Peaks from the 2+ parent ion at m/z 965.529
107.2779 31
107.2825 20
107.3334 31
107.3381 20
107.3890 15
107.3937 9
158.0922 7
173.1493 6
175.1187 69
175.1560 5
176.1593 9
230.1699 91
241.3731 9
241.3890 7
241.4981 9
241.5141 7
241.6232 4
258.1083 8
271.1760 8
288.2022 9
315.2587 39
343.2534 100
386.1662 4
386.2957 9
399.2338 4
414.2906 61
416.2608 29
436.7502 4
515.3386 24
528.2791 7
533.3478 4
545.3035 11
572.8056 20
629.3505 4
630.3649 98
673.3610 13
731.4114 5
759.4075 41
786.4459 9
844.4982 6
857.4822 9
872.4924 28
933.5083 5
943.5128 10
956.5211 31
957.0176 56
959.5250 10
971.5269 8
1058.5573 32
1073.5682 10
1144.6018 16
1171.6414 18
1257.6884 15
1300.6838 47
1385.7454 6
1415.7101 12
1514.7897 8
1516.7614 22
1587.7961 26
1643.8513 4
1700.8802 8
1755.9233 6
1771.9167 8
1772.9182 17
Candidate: [TMT6plex]-LATDEISNALQEQIR - firm
Elemental formula: C79[13C]4H141N22[15N]O29
Calculated monoisotopic mass: 1929.0370 Da
Explained intensity: 79%
Protein: RNA polymerase sigma factor (DQK91_07275, A0A6P1ZM13)
Protein positions: 286-300
Organism: Oceanidesulfovibrio marinus
Order taken from the database: none
Peak assignments: [(158.09, "y(1)-NH3"), (175.12, "y(1)"), (230.17, "tag ion"), (258.11, "internal QE"), (271.18, "y(2)-NH3"), (288.20, "y(2)"), (315.26, "a(1)"), (343.25, "b(1)"), (386.17, "internal QEQ"), (386.30, "a(2)"), (399.23, "y(3)-NH3"), (414.29, "b(2)"), (416.26, "y(3)"), (515.34, "b(3)"), (528.28, "y(4)-NH3"), (545.30, "y(4)"), (630.36, "b(4)"), (673.36, "y(5)"), (731.41, "a(5)"), (759.41, "b(5)"), (786.45, "y(6)"), (844.50, "a(6)"), (857.48, "y(7)"), (872.49, "b(6)"), (956.52, "precursor-H2O^2"), (957.02, "precursor-NH3^2"), (959.53, "b(7)"), (971.53, "y(8)"), (1058.56, "y(9)"), (1073.57, "b(8)"), (1144.60, "b(9)"), (1171.64, "y(10)"), (1257.69, "b(10)"), (1300.68, "y(11)"), (1385.75, "b(11)"), (1415.71, "y(12)"), (1514.79, "b(12)"), (1516.76, "y(13)"), (1587.80, "y(14)"), (1755.92, "b(14)")]

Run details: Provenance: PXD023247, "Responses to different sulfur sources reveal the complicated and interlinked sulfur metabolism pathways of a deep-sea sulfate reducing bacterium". Taxonomy: Oceanidesulfovibrio marinus. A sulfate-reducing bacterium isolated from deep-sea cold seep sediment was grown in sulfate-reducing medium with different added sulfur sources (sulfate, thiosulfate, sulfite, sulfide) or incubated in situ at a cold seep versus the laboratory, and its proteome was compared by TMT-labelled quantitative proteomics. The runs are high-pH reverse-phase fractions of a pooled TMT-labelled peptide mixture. Conditions of this sample: run type: fraction series; strain: CS1; material: cells. The proteins underwent trypsin digestion. Acquired on Q Exactive Plus with HCD.